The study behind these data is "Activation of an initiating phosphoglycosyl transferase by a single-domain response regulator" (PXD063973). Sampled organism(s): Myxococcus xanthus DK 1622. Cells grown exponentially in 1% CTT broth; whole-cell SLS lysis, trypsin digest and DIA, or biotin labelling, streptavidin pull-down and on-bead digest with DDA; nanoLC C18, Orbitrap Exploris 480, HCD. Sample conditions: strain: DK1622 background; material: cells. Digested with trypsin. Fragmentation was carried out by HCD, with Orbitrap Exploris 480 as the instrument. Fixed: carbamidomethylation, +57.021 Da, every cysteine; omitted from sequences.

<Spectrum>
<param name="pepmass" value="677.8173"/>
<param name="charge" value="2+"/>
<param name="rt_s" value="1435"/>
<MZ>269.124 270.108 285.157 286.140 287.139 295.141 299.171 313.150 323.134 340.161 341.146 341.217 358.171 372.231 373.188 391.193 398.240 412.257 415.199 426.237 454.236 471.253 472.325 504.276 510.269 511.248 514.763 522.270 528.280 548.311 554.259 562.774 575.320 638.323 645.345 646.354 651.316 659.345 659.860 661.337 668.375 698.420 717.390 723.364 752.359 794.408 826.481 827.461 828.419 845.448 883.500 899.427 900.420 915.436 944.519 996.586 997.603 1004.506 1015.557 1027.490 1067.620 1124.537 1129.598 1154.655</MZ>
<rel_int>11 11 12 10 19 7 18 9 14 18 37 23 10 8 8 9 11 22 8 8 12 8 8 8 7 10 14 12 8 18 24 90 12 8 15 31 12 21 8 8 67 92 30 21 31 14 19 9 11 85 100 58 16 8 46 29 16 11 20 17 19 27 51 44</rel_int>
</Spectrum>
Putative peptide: ETPQFTEAFER
Match confidence: very high
Molecular formula: C60H87N15O21; Theoretical neutral mass: 1353.6201 Da; Bonds covered: 6 of 10; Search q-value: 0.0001; Precursor neutral mass: 1353.620 Da
Ion assignments:
287.139: y2-NH3
373.188: int(PQF)
522.270: y4
554.259: y9-NH3++
562.774: y9++
651.316: y5
752.359: y6
899.427: y7
1027.490: y8
1124.537: y9